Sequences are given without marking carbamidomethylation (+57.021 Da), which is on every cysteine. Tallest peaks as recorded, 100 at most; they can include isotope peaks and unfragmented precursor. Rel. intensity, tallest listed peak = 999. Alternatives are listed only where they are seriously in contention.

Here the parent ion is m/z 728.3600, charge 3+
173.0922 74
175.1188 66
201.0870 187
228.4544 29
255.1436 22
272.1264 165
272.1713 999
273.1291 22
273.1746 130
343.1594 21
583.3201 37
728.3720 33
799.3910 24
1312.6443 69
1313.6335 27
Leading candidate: AEAAEQSAQNLNSGTKPVDPR
Assignment confidence: highly likely
Modifications: none; Molecular formula: C89H147N29O35; Theoretical neutral mass: 2182.0614 Da; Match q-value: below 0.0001; From protein: Phosphotransferase family protein (CCNA_00301, A0A0H3C4Z9); Residues: 2-22; Measured neutral mass: 2182.058 Da; Residues whose order the peaks leave open: A1-E2, E5-K16, P17-D19
Assigned peaks: 173.0922 = a2, 175.1188 = y1, 201.0870 = b2, 255.1436 = y2-NH3, 272.1264 = b3, 272.1713 = y2, 273.1291 = b3 isotope, 273.1746 = y2 isotope, 343.1594 = b4, 583.3201 = y5

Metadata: Sample from Caulobacter vibrioides. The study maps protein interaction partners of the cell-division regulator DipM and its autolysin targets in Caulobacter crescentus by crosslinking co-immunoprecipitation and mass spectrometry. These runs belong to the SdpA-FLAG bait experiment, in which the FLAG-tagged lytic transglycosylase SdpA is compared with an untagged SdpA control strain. The sample: strain: NA1000 derivative; material: cells; extract: anti-FLAG co-immunoprecipitation after formaldehyde crosslinking. Proteolysis was carried out with trypsin. Fragment spectra were generated by HCD and measured on Q Exactive Plus.